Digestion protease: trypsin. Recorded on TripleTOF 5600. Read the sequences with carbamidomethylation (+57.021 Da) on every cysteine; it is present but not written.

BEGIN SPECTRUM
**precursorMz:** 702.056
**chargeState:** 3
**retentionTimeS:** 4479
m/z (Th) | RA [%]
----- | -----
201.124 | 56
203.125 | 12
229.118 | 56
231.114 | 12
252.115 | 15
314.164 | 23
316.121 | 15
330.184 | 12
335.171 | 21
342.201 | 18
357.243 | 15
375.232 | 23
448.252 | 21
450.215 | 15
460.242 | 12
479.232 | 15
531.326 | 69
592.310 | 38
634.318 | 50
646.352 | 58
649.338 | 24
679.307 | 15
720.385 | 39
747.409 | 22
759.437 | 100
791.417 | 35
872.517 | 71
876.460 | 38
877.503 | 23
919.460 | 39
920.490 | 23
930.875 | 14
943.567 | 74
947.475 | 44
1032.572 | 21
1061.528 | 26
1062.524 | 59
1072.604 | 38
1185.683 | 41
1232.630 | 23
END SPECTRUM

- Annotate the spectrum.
  375.232 y(3) +SLR | 531.326 y(5) +GV | 646.352 y(6) +D | 759.437 y(7) +I | 872.517 y(8) +L | 943.567 y(9) +A | 1072.604 y(10) +E | 1185.683 y(11) +L | 479.232 b(4) | 592.310 b(5) +I | 649.338 b(6) +G | 720.385 b(7) +A | 791.417 b(8) +A | 919.460 b(9) +Q | 460.242 b(9)^2+ | 1032.572 b(10) +L | 1232.630 b(12) +EA | 231.114 b(4)-H2O^2+ | 201.124 internal SL | 229.118 internal ID | 342.201 internal LID

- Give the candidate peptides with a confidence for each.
  - NHNLIGAAQLEALIDGVSLR	0.99

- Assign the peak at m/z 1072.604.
  m/z 1072.604 is y(10): the last 10 residues (EALIDGVSLR), charge 1+.